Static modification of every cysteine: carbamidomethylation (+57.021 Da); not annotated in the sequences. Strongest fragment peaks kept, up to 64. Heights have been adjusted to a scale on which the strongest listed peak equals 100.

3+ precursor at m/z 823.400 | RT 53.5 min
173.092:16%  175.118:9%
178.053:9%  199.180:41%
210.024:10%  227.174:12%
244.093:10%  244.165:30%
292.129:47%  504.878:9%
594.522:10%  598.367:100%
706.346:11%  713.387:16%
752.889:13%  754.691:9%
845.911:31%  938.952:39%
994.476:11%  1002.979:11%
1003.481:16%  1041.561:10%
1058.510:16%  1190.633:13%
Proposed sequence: TAYQQSVADYWNAEKDPVNLR
ID confidence: very likely
Runners-up: -
Mods: none | Elemental formula: C109H162N30O36 | Calculated mass: 2467.1768 Da | Cleavages seen: 9 of 20 | Protein: Methyltransferase (RAM_16485, A0A9R0NWE2) | Position in protein: 11-31 | Protein's organism: Amycolatopsis mediterranei | Measured neutral mass: 2467.178 Da
Marked peaks:
175.118: y1
598.367: y5
713.387: y6
1041.561: y9
752.889: y12++
845.911: y14++
938.952: y16++
1002.979: y17++
173.092: b2
994.476: y17-NH3++
1058.510: y18-NH3++
292.129: int. YQ
1003.481: y17++ 13C

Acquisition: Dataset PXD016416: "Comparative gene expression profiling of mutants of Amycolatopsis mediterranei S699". Material from Amycolatopsis mediterranei S699 was analysed. The digest was prepared with trypsin. Mass spectrometer: Q Exactive.